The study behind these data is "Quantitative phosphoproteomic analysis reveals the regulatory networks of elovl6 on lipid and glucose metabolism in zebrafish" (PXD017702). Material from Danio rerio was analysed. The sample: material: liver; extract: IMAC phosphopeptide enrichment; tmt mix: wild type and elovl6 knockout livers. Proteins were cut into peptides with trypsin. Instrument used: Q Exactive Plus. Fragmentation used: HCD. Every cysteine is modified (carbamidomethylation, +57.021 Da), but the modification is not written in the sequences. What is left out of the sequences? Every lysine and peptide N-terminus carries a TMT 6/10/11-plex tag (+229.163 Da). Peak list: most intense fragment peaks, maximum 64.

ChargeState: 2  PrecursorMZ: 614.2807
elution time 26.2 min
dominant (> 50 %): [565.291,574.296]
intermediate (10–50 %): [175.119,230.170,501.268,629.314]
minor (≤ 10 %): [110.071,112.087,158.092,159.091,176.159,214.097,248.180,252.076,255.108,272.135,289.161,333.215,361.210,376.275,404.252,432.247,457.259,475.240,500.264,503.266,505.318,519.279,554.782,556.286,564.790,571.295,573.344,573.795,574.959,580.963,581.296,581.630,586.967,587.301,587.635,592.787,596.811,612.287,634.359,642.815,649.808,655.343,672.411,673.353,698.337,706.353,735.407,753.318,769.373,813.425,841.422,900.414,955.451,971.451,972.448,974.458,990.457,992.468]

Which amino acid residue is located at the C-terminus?
R (arginine).

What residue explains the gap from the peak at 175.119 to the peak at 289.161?
The spacing of 114.042 matches asparagine (N), whose residue mass is 114.043.

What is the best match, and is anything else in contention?
MAS(ph)PGWNR (prob. 99%)

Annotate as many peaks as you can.
immonium R-NH3 112.087; y1-NH3 158.092; immonium W 159.091; y1 175.119; cleaved tag 230.170; y2-NH3 272.135; y2 289.161; a1 333.215; b1 361.210; a2 404.252; b2 432.247; y3 475.240; b3-H3PO4 501.268; precursor-H3PO4²⁺ 565.291; y5-NH3 612.287; y5 629.314; b5-H3PO4 655.343; y6-H3PO4 698.337; b5 753.318; y7-H3PO4 769.373; b6-H3PO4 841.422